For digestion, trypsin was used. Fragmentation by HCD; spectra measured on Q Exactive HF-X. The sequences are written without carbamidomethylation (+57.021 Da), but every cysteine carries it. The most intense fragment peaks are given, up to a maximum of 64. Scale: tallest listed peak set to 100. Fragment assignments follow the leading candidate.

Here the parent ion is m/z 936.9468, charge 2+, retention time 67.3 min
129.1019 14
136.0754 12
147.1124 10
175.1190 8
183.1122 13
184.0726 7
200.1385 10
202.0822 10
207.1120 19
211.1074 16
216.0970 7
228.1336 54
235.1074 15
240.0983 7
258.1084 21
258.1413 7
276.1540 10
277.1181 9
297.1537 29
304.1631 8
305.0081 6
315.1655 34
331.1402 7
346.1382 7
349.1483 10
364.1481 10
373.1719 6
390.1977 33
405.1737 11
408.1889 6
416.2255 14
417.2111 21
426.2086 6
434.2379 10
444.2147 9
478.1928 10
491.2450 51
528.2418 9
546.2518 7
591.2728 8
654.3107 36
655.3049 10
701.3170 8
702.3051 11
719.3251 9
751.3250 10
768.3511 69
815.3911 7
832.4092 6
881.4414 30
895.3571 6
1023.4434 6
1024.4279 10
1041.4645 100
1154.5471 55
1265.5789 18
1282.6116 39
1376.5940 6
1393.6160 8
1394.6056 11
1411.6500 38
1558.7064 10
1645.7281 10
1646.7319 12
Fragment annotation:
147.1124 y1+
276.1540 y2+
390.1977 y3+
491.2450 y4+
654.3107 y5+
768.3511 y6+
881.4414 y7+
1041.4645 y8+
1154.5471 y9+
1282.6116 y10+
1411.6500 y11+
1558.7064 y12+
228.1336 b2+
315.1655 b3+
591.2728 b5+
719.3251 b6+
832.4092 b7+
129.1019 y1-H2O+
258.1413 y2-H2O+
373.1719 y3-NH3+
751.3250 y6-NH3+
1023.4434 y8-H2O+
1024.4279 y8-NH3+
1265.5789 y10-NH3+
211.1074 b2-NH3+
297.1537 b3-H2O+
701.3170 b6-H2O+
702.3051 b6-NH3+
815.3911 b7-NH3+
200.1385 a2+
184.0726 internal NS-H2O
202.0822 internal NS
207.1120 internal SF-CO
216.0970 internal TN
235.1074 internal SF
240.0983 internal EQ-H2O
258.1084 internal EQ
277.1181 internal FE
331.1402 internal NSF-H2O
346.1382 internal SFE-H2O
349.1483 internal NSF
364.1481 internal SFE
405.1737 internal FEQ
478.1928 internal NSFE
136.0754 imm(Y)
Ranked matches: {"LNSFEQLCINYTNEK": 0.99}
Mods: only the fixed ones | Molecular formula: C81H125N21O28S | Theoretical neutral mass: 1871.8724 Da | Error: +3.6 ppm | Intensity explained: 83% | Backbone bonds with an ion: 13 of 14 | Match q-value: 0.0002